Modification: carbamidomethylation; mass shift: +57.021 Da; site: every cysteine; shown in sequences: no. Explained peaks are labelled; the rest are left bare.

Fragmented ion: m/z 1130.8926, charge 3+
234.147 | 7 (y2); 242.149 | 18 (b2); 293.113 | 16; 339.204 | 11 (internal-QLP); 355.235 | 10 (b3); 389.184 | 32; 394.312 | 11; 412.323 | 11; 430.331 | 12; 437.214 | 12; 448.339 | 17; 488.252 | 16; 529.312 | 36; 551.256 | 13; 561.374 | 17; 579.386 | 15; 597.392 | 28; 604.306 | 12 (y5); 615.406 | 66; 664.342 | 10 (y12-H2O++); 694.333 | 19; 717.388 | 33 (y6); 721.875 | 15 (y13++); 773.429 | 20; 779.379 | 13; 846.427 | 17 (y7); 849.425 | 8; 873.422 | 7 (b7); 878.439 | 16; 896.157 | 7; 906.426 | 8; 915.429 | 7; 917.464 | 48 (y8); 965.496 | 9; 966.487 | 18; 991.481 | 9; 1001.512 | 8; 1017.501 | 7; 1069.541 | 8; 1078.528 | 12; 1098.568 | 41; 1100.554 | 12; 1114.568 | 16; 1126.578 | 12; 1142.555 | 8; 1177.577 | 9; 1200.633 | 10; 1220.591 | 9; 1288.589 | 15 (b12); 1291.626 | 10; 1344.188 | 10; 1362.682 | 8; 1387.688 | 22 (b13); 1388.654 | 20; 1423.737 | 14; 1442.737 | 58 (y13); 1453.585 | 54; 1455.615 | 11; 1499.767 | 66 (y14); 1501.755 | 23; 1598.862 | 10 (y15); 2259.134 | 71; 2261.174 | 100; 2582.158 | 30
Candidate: LQLPFNCATGEGVLYEVGPTLDVAEIQNQSK
Confidence: strong, 90%
Not ruled out: none
Modifications: only the fixed ones; Molecular formula: C149H236N38O50S; Share of listed intensity explained: 28%; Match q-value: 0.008; Protein's organism: Danio rerio

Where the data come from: Sample organism: Danio rerio. Protein digestion was performed with trypsin. Note that the instrument was Q Exactive HF. Fragment peaks have been charge-reduced to 1+ wherever their charge could be determined.